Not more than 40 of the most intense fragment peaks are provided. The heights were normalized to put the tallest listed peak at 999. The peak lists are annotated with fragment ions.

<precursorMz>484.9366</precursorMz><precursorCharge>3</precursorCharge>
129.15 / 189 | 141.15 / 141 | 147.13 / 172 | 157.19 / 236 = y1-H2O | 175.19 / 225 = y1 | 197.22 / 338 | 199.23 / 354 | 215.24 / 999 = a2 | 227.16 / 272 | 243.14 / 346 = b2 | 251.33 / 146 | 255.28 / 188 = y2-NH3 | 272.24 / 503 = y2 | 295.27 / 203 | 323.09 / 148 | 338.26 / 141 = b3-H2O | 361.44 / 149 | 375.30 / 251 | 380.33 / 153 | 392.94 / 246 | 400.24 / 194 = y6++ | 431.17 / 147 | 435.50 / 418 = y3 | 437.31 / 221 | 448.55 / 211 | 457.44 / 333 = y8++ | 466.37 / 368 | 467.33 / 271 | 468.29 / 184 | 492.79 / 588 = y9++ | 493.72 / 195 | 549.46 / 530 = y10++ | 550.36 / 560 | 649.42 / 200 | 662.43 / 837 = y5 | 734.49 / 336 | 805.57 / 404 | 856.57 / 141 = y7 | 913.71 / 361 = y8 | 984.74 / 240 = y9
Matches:
#1 ELIIAGGHNIYPR	99%
Modified residues: none
Elemental formula: C66H105N19O18
Mass error: -0.4 ppm
Bonds covered: 10 of 12
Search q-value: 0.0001
Organism: Deinococcus radiodurans
Neutral mass: 1451.788 Da
Order not shown by the fragments: E1-L2, N9-I10

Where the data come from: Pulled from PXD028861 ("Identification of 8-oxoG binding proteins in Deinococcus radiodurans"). Species sampled: Deinococcus radiodurans R1 = ATCC 13939 = DSM 20539. Sample conditions: strain: R1 (ATCC 13939); material: whole-cell lysate; genotype: wild type; treatment: 8-oxoG-modified RNA bait; medium: TGY; time: harvested at OD600 0.8; extract: RNA affinity pull-down eluate. Digestion was done with trypsin. Frag. method: HCD. Fragments were measured at unit resolution, so match them within 0.5 m/z.